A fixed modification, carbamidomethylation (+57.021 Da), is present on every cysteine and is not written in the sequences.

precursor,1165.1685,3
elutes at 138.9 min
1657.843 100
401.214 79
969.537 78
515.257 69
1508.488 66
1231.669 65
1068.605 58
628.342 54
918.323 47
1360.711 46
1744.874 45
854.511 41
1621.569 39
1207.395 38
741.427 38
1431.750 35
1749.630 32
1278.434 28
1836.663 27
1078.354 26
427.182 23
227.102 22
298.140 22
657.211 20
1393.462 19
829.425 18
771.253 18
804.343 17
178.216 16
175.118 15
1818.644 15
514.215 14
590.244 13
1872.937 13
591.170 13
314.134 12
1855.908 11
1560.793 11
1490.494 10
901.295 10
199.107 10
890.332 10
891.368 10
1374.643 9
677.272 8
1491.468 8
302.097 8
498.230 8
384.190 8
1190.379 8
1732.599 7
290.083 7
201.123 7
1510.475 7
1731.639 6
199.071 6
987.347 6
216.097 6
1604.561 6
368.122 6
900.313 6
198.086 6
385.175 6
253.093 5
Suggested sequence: HDDSSDNFCEADDIQSPEAEYVDLLLNPER (very strong)
PTMs: only the fixed ones
Chemical formula: C146H217N39O59S
Error: -1.8 ppm
Intensity explained: 91%
Bond coverage: 25 of 29
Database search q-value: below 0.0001
Source protein: ERO1-like protein alpha (ERO1A, Q96HE7)
Protein positions: 158-187
Observed mass: 3492.484 Da
Residues the ladder does not order: H1-D2, S4-D6, P28-E29
What each peak is:
1657.843	y14
401.214	y3
969.537	y8
515.257	y4
1508.488	b13
1231.669	y10
1068.605	y9
628.342	y5
918.323	b8
1360.711	y11
1744.874	y15
854.511	y7
1621.569	b14
1207.395	b10
741.427	y6
1431.750	y12
1749.630	b15
1278.434	b11
1836.663	b16
1078.354	b9
427.182	int(PEAE)
227.102	int(PE)
298.140	int(PEA)
657.211	b6
1393.462	b12
829.425	y14^2
771.253	b7
175.118	y1
1818.644	b16-H2O
590.244	int(PEAEY)
1872.937	y16
314.134	int(SPE)
1855.908	y16-NH3
1560.793	y13
901.295	b8-NH3
199.107	int(PE-CO)
890.332	a8
1491.468	b13-NH3
302.097	int(ADD)
498.230	y4-NH3
384.190	y3-NH3
1190.379	b10-NH3
1732.599	b15-NH3
290.083	int(CE)
216.097	int(QS)
368.122	b3
900.313	b8-H2O
198.086	int(QS-H2O)
385.175	int(SPEA)
253.093	b2

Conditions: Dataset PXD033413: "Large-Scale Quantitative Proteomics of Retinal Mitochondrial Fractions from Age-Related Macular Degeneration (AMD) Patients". Organism of origin: Homo sapiens. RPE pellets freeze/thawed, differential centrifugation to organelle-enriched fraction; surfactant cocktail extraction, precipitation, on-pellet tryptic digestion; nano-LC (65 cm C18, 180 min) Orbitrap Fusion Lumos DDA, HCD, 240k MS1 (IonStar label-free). Proteins were proteolysed with trypsin. Spectrometer: Orbitrap Fusion Lumos.